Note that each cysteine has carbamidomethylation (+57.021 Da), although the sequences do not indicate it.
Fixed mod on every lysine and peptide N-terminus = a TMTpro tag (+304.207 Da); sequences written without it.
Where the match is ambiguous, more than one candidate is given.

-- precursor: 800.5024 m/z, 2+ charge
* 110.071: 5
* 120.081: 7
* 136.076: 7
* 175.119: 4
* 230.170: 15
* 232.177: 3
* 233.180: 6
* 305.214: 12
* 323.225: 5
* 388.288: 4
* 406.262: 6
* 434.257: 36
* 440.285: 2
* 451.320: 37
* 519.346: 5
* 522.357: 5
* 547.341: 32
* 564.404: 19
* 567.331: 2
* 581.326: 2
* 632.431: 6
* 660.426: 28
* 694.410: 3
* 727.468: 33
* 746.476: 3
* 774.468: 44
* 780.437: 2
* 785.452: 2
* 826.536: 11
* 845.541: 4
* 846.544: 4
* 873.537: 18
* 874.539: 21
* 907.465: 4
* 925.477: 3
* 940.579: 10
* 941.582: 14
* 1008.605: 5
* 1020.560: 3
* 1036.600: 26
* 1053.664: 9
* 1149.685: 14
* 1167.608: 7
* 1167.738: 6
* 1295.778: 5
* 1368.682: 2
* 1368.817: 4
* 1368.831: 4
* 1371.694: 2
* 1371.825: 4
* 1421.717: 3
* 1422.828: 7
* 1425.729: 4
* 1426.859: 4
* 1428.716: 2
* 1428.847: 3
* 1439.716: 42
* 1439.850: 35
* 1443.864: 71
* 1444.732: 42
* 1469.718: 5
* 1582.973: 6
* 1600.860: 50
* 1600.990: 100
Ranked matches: {"ELINVYLK": 0.99}
Formula: C63[13C]14H128N12[15N]4O19; Mass error: +0.6 ppm; Backbone bonds with an ion: 7 of 7; Source protein: Glycylpeptide N-tetradecanoyltransferase (Nmt2, A0A8I5ZLL5); Residues: 384-391; Protein's organism: Rattus norvegicus; Precursor neutral mass: 1598.990 Da; Residues the ladder does not order: none
What each peak is:
136.076	immonium Y
305.214	intact tag
406.262	a1
434.257	b1
440.285	int LINV
451.320	y1
519.346	a2
547.341	b2
564.404	y2
632.431	a3
660.426	b3
727.468	y3
746.476	a4
774.468	b4
826.536	y4
845.541	a5
873.537	b5
940.579	y5
1008.605	a6
1036.600	b6
1053.664	y6
1149.685	b7

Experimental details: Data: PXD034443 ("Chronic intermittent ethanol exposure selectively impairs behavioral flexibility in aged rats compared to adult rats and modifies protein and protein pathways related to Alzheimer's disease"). Sample species: Rattus norvegicus. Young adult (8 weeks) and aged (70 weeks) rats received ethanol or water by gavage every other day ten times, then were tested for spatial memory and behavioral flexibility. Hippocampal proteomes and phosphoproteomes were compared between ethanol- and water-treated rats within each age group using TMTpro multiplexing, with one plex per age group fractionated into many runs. Sample details: material: hippocampus; time: young adult (8 weeks old at start); tmt mix: ethanol gavage and water gavage rats; fraction: 13. Enzyme used for proteolysis: trypsin. Data were collected on Q Exactive HF.